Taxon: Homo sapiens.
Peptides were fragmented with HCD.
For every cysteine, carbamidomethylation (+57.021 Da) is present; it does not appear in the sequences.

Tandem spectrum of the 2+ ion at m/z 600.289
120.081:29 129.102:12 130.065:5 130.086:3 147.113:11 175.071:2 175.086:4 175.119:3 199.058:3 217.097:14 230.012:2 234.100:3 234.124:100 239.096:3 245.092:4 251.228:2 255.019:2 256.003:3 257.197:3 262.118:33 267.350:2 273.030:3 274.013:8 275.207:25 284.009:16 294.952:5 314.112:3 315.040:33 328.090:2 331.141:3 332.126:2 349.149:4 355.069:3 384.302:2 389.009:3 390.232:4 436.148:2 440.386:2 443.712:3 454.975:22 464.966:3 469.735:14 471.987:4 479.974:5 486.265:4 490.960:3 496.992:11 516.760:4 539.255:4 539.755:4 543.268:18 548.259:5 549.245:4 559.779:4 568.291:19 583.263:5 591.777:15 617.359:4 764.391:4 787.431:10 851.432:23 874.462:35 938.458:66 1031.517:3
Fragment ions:
ion	m/z
y1 +K	147.113
y2 +K	275.207
y3 +D	390.232
y5 +NL	617.359
y6 +M(+15.99)	764.391
y7 +S	851.432
y8 +S	938.458
y8²⁺	469.735
y9²⁺ +F	543.268
b2 +NF	262.118
b3 +S	349.149
y1-H2O	129.102
y1-NH3	130.086
y2-H2O	257.197
y7-CH4SO	787.431
y8-CH4SO	874.462
b2-NH3	245.092
b3-H2O	331.141
b3-NH3	332.126
a2	234.124
precursor-CH4SO²⁺	568.291
precursor-NH3²⁺	591.777
internal SS	175.071
internal SSM(+15.99)N	436.148
Imm-F	120.081
Hits:
1) NFSSM(+15.99)NLDKK: firm, 99%
Modified residues: oxidation on M5 | Chemical formula: C50H82N14O18S | Bond coverage: 8 of 9 | Source protein: Inositol polyphosphate 5-phosphatase OCRL (OCRL, Q01968) | Protein positions: 154-163 | Neutral mass: 1198.563 Da | Order not fixed by the main ion series: N6-L7